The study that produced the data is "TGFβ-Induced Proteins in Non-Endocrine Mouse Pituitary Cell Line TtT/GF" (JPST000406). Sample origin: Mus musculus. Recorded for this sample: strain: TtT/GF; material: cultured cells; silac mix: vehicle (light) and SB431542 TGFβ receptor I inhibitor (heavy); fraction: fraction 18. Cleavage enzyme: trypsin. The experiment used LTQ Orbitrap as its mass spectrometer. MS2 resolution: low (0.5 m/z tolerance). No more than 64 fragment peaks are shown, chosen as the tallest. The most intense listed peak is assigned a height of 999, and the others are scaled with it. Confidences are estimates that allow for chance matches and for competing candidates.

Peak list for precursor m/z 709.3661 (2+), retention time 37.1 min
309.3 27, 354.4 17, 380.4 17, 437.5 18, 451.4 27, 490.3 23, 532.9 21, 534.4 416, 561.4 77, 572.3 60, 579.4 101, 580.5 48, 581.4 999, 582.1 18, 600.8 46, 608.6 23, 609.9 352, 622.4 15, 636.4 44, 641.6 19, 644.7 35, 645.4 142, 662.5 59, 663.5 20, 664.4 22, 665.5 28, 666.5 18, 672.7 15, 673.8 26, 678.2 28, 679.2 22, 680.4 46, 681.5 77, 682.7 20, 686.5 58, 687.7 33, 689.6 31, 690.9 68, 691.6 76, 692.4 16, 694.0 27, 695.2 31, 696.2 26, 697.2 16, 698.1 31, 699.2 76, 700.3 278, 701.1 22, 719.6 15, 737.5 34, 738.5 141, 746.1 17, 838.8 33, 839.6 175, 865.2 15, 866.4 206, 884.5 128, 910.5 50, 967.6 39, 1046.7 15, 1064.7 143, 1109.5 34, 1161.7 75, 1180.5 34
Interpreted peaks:
700.3 precursor-18^2+
839.6 y7
738.5 y6
579.4 b6
561.4 b6-18
681.5 y5
662.5 b7-18
580.5 b6 M+1
680.4 b7
967.6 b10
737.5 b8
451.4 y3
664.4 y5-17
682.7 y5 M+1
Possible sequences:
- GHITGLTGVMEFR [confident, 98%]
Mods: none; Chemical formula: C62H100N18O18S; Calculated monoisotopic mass: 1416.7184 Da; Precursor error: -0.5 ppm; Share of listed intensity explained: 23%; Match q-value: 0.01; Protein's organism: Mus musculus; Neutral mass: 1416.718 Da; Residues whose order the peaks leave open: G1-L6, V9-M10, E11-R13